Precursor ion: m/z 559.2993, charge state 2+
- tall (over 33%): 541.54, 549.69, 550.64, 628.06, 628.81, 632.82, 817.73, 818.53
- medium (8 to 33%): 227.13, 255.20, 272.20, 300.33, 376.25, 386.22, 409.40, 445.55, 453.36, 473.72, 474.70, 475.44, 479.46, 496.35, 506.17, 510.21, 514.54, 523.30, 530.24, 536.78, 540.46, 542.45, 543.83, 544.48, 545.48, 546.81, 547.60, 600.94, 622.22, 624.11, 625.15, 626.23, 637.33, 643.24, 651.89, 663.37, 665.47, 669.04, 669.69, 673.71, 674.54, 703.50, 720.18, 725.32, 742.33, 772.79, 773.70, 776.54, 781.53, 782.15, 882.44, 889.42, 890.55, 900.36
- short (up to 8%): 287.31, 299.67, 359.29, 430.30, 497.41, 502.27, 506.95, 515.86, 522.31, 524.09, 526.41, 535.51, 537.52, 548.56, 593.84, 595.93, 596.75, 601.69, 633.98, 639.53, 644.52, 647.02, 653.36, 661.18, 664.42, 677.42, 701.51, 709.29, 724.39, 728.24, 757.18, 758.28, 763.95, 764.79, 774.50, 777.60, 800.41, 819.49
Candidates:
1. WIDEVVGTKA (prob. 0.99)
PTMs: none; Molecular formula: C51H80N12O16; Precursor neutral mass: 1116.584 Da
Marked peaks:
272.20  a2
376.25  y4
550.64  parent-H2O^2
643.24  b5
703.50  y7
724.39  b6-H2O
742.33  b6
800.41  y8-H2O
818.53  y8
819.49  y8 iso1
882.44  b8-H2O
900.36  b8

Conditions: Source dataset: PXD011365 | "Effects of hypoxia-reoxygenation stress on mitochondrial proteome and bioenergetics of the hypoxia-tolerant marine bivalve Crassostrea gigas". The sample is from Magallana gigas. The sample: material: gill mitochondria. Proteins were subjected to digestion with trypsin. The fragments were produced by CID. Fragment masses are of low resolution, good to about 0.5 m/z.